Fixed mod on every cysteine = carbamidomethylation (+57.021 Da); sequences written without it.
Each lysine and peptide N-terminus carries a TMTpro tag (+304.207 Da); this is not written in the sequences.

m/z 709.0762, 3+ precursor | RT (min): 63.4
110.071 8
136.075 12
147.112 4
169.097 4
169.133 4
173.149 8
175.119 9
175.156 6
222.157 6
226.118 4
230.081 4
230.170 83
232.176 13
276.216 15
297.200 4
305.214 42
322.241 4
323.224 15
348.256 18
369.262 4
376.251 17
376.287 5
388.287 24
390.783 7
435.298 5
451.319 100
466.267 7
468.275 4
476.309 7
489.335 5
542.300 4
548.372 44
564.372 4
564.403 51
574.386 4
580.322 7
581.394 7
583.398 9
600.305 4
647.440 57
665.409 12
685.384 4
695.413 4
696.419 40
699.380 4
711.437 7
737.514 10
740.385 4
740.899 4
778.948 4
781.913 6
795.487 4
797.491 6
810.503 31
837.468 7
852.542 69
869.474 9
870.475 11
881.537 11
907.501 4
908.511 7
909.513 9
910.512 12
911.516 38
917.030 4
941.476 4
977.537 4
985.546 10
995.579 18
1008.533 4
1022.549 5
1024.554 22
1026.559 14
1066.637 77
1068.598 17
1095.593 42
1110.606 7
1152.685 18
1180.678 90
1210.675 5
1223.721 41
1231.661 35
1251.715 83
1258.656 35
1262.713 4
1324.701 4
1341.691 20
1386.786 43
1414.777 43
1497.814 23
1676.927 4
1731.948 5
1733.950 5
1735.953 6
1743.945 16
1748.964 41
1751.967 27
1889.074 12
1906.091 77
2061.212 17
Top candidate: KDVDNAYM[Oxidation]IK - very strong, 99%
PTMs: oxidation on M8; Molecular formula: C76[13C]21H160N16[15N]6O27S; Explained intensity: 46%; Bond coverage: 9 of 9; Protein match: Keratin, type II cytoskeletal 2 epidermal (KRT2, P35908); Location: 287-296; Species: Homo sapiens; Observed mass: 2124.207 Da; Stretches of unproven order: none
Matched peaks: 136.075 is imm Y, 305.214 is intact tag, 369.262 is b1^2, 451.319 is y1, 476.309 is b3^2, 564.403 is y2, 647.440 is y3-CH4SO, 699.380 is b7-NH3^2, 711.437 is y3, 737.514 is b1, 810.503 is y4-CH4SO, 852.542 is b2, 881.537 is y5-CH4SO, 995.579 is y6-CH4SO, 1066.637 is b4, 1110.606 is y7-CH4SO, 1152.685 is a5, 1180.678 is b5, 1223.721 is a6, 1251.715 is b6, 1324.701 is y9-CH4SO, 1386.786 is a7, 1414.777 is b7, 1497.814 is b8-CH4SO

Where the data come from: organism=Mus musculus. Experimental condition: material: chondrocytes; extract: total protein (unenriched); fraction: 09. The peptides come from proteins digested with trypsin. The experiment used Orbitrap Fusion Lumos as its mass spectrometer.